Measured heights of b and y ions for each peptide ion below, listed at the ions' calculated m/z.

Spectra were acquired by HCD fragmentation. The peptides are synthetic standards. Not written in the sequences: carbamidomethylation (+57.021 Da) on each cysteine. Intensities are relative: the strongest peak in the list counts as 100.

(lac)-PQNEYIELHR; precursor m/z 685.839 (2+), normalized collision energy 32
- 170.081;93 "b1"
- 175.119;100 "y1"
- 298.140;77 "b2"
- 412.183;20 "b3"
- 425.262;29 "y3"
- 537.272;13 "y8^2"
- 541.225;40 "b4"
- 554.305;48 "y4"
- 601.302;5 "y9^2"
- 667.389;43 "y5"
- 704.289;6 "b5"
- 817.373;2 "b6"
- 830.452;94 "y6"
- 959.495;22 "y7"
- 1073.537;45 "y8"
- 1201.596;21 "y9"

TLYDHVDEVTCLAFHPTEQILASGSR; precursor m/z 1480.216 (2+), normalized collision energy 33
- 175.119;10 "y1"
- 215.139;7 "b2"
- 319.172;8 "y3"
- 406.204;9 "y4"
- 477.242;14 "y5"
- 493.229;5 "b4"
- 590.326;18 "y6"
- 630.288;32 "b5"
- 703.410;5 "y7"
- 729.357;24 "b6"
- 831.468;15 "y8"
- 844.384;22 "b7"
- 960.511;11 "y9"
- 973.426;28 "b8"
- 1061.559;6 "y10"
- 1072.495;19 "b9"
- 1158.611;100 "y11"
- 1173.542;6 "b10"
- 1295.670;37 "y12"
- 1333.573;6 "b11"
- 1442.739;10 "y13"
- 1446.657;7 "b12"
- 1513.776;9 "y14"
- 1517.694;9 "b13"
- 1626.860;5 "y15"
- 1664.762;5 "b14"
- 1786.891;6 "y16"
- 1887.938;10 "y17"

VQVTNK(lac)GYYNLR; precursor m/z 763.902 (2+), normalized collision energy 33
- 175.119;36 "y1"
- 228.134;100 "b2"
- 288.203;8 "y2"
- 327.203;11 "b3"
- 402.246;14 "y3"
- 565.309;16 "y4"
- 728.373;14 "y5"
- 785.394;72 "y6"
- 985.510;31 "y7"
- 1099.553;39 "y8"
- 1200.601;80 "y9"
- 1299.669;81 "y10"

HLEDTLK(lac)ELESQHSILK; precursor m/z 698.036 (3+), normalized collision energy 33
- 147.113;100 "y1"
- 187.144;26 "y3^2"
- 251.150;75 "b2"
- 260.197;44 "y2"
- 380.193;17 "b3"
- 406.735;24 "y7^2"
- 460.313;45 "y4"
- 495.220;34 "b4"
- 519.759;20 "b8^2"
- 527.798;18 "y9^2"
- 596.267;36 "b5"
- 597.372;39 "y5"
- 709.352;67 "b6"
- 812.462;73 "y7"
- 909.468;49 "b7"
- 941.505;72 "y8"
- 1038.510;74 "b8"
- 1054.589;41 "y9"
- 1151.594;24 "b9"
- 1183.632;57 "y10"

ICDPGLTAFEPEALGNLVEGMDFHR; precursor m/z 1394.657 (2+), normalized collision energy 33
- 175.119;51 "y1"
- 274.122;12 "b2"
- 312.178;9 "y2"
- 389.149;14 "b3"
- 459.246;54 "y3"
- 543.223;24 "b5"
- 656.307;18 "b6"
- 757.355;11 "b7"
- 762.335;24 "y6"
- 891.378;19 "y7"
- 1103.530;13 "y9"
- 1274.595;39 "y11"
- 1684.811;100 "y15"
- 1685.784;33 "b16"

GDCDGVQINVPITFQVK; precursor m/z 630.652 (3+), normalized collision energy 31
- 147.113;20 "y1"
- 173.056;8 "b2"
- 246.181;7 "y2"
- 333.086;9 "b3"
- 374.240;6 "y3"
- 416.750;28 "y7^2"
- 448.113;6 "b4"
- 466.284;1 "y8^2"
- 505.135;5 "b5"
- 521.308;7 "y4"
- 604.203;22 "b6"
- 622.356;44 "y5"
- 732.262;19 "b7"
- 735.440;13 "y6"
- 832.493;100 "y7"
- 845.346;7 "b8"
- 931.561;4 "y8"
- 959.389;9 "b9"
- 1045.604;4 "y9"
- 1058.457;3 "b10"
- 1158.688;3 "y10"